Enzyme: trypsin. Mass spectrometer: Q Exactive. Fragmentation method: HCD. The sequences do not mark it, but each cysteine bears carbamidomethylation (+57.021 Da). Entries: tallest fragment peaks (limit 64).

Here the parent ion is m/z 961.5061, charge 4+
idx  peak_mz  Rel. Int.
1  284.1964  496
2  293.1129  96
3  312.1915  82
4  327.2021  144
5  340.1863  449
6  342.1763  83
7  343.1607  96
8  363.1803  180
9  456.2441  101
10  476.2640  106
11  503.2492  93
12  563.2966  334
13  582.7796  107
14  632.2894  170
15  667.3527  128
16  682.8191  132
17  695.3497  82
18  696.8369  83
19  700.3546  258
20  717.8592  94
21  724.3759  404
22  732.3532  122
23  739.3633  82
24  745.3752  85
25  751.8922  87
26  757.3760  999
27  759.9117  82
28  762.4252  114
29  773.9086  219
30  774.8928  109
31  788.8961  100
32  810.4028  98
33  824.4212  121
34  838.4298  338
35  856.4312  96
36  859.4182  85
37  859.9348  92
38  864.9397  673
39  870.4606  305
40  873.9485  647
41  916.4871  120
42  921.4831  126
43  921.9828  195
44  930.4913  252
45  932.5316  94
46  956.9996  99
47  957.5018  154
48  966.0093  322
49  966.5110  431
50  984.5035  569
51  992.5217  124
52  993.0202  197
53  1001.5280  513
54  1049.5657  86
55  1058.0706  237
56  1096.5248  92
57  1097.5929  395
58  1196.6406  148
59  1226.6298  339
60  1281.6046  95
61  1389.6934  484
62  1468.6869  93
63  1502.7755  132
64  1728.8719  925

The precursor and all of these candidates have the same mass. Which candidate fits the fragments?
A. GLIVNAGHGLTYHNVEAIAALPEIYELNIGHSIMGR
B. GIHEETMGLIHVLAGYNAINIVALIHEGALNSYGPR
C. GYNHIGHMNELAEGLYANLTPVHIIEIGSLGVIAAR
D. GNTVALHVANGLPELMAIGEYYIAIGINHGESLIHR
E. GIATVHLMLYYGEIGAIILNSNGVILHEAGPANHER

The answer is A, GLIVNAGHGLTYHNVEAIAALPEIYELNIGHSIMGR.

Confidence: firm, 99%
Identified fragments: 757.38 (y7); 1728.87 (y15); 864.94 (y15++); 873.95 (b17++); 984.50 (y9); 1001.53 (b20++); 284.20 (b3); 1389.69 (y12); 340.19 (int. LPE); 966.51 (b19++ M+1); 724.38 (b14++); 1097.59 (y10); 1226.63 (y11); 838.43 (b16++); 563.30 (y5); 966.01 (b19++); 870.46 (y8); 700.35 (y6); 930.49 (b18++); 1058.07 (b21++); 773.91 (b15++); 993.02 (b20-NH3++); 921.98 (b18-NH3++); 363.18 (y3); 632.29 (int. PEIYE); 957.50 (b19-NH3++); 1196.64 (b12); 327.20 (int. IVN); 1502.78 (y13); 667.35 (b13++); 921.48 (y16++); 992.52 (y18++); 762.43 (b8); 476.26 (y4); 957.00 (y17++); 856.43 (y15-NH3++); 293.11 (int. YE); 343.16 (int. NVE); 932.53 (b10); 503.25 (int. PEIY); 751.89 (y13++); 1049.57 (b21-NH3++); 745.38 (int. PEIYEL); 342.18 (int. VNAG); 695.35 (y12++); 739.36 (y7-H2O)